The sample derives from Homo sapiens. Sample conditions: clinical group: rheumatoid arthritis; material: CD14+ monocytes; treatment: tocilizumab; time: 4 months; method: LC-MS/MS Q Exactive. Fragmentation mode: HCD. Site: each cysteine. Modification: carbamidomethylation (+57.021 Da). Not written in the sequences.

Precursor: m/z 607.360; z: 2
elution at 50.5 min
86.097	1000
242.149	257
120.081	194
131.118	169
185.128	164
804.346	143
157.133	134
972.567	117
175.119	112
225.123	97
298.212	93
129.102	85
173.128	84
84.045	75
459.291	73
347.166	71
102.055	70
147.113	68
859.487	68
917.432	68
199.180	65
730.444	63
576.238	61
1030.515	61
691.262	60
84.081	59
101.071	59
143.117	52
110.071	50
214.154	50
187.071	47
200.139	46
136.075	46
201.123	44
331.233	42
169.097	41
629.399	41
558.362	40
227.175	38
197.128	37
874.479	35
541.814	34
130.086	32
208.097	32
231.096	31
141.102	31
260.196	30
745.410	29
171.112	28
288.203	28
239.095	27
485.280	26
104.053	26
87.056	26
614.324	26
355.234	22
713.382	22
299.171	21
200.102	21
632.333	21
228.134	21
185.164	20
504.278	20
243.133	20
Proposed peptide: IQLETAVGAAIK (99%)
PTMs: none
Share of listed intensity explained: 60%
Organism: Homo sapiens
Observed mass: 1212.705 Da
Order taken from the database: I1-Q2, G8-A9
Peaks accounted for: imm. L/I = 86.097; b(2)+ = 242.149; int. AI = 185.128; int. AI-CO = 157.133; y(10)+ = 972.567; b(2)-NH3+ = 225.123; y(1)-H2O+ = 129.102; imm. E-H2O = 84.045; y(5)+ = 459.291; imm. E = 102.055; y(1)+ = 147.113; y(9)+ = 859.487; y(8)+ = 730.444; imm. K-NH3 = 84.081; imm. Q = 101.071; int. AV-CO = 143.117; a(2)+ = 214.154; y(3)+ = 331.233; y(7)+ = 629.399; y(6)+ = 558.362; y(11)-H2O++ = 541.814; y(1)-NH3+ = 130.086; int. ET = 231.096; y(2)+ = 260.196; int. AV = 171.112; b(3)+ = 355.234; int. AVGA = 299.171; int. GAA = 200.102; int. AVG = 228.134; int. LE = 243.133